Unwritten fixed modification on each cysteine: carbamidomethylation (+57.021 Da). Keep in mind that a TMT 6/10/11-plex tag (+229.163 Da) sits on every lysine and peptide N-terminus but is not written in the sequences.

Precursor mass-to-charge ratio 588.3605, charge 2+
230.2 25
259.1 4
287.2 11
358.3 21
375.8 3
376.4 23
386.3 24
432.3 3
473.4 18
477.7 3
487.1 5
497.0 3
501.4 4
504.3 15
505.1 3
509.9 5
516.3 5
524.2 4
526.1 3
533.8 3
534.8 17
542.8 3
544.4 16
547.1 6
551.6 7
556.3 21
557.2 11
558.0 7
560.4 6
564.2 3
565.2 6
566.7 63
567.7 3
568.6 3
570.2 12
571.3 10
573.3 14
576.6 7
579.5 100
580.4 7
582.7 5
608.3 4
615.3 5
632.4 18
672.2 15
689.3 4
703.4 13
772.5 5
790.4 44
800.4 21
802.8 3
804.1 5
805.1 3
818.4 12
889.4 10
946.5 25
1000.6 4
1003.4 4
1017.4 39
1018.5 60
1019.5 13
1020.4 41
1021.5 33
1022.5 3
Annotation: 376.4 [y1]; 504.3 [y2]; 632.4 [y3]; 703.4 [y4]; 790.4 [y5]; 889.4 [y6]; 287.2 [b1]; 386.3 [b2]; 473.4 [b3]; 544.4 [b4]; 672.2 [b5]; 800.4 [b6]; 615.3 [y3-NH3]; 259.1 [a1]; 516.3 [a4]; 358.3 [a2 or y1-H2O]; 579.5 [precursor-H2O^2]; 505.1 [y2 iso1]
Shortlist: {"GVSAQQK": "confident"}
Elemental formula: C45[13C]8H92N12[15N]2O15
Calculated monoisotopic mass: 1174.7076 Da
Error: -1.0 ppm
Backbone bonds with an ion: 6 of 6
Source protein: Protein phosphatase 1 regulatory subunit 29 (Elfn2, Q68FM6)
Location: 816-822
Protein's organism: Mus musculus
Stretches of unproven order: none

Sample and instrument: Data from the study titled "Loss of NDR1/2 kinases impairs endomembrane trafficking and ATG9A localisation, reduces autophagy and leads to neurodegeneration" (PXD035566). Species: Mus musculus. Peptides were generated by digestion with trypsin. Tandem mass spectra were obtained on Orbitrap Eclipse by means of CID fragmentation. Fragments were measured at unit resolution, so match them within 0.5 m/z.